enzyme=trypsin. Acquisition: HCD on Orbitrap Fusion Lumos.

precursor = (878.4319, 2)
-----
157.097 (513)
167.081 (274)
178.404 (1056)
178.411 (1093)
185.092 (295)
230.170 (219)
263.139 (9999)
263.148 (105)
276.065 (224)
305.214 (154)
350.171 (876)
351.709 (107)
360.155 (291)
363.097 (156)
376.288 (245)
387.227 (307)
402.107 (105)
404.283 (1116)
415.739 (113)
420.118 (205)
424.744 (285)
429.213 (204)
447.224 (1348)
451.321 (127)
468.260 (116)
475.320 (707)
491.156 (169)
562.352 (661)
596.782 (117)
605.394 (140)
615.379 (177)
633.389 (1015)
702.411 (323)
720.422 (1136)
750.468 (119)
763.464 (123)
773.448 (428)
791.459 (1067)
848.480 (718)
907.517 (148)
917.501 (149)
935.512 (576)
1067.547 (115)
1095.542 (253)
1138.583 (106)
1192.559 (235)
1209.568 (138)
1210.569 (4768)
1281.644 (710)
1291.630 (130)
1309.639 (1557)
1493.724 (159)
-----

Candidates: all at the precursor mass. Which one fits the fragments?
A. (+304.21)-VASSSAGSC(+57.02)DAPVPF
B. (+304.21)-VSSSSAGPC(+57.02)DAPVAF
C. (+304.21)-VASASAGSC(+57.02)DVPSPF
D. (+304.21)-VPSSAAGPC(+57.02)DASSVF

Result: C, (+304.21)-VASASAGSC(+57.02)DVPSPF. Tally of matched b and y ions: 5 for A, 1 for B, 15 for C and 1 for D.

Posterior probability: 99%
Assigned peaks: 263.139 -> y2 | 350.171 -> y3 | 447.224 -> y4 | 404.283 -> b1 | 475.320 -> b2 | 562.352 -> b3 | 633.389 -> b4 | 720.422 -> b5 | 791.459 -> b6 | 848.480 -> b7 | 935.512 -> b8 | 1095.542 -> b9 | 1210.569 -> b10 | 1309.639 -> b11 | 1493.724 -> b13 | 429.213 -> y4-H2O | 615.379 -> b4-H2O | 702.411 -> b5-H2O | 773.448 -> b6-H2O | 917.501 -> b8-H2O | 1192.559 -> b10-H2O | 1291.630 -> b11-H2O | 376.288 -> a1 | 605.394 -> a4 | 763.464 -> a6 | 907.517 -> a8 | 1067.547 -> a9 | 1281.644 -> a11 | 157.097 -> internal PS-CO | 167.081 -> internal PS-H2O | 185.092 -> internal PS | 276.065 -> internal C(+57.02)D | 363.097 -> internal SC(+57.02)D | 420.118 -> internal GSC(+57.02)D | 305.214 -> intact tag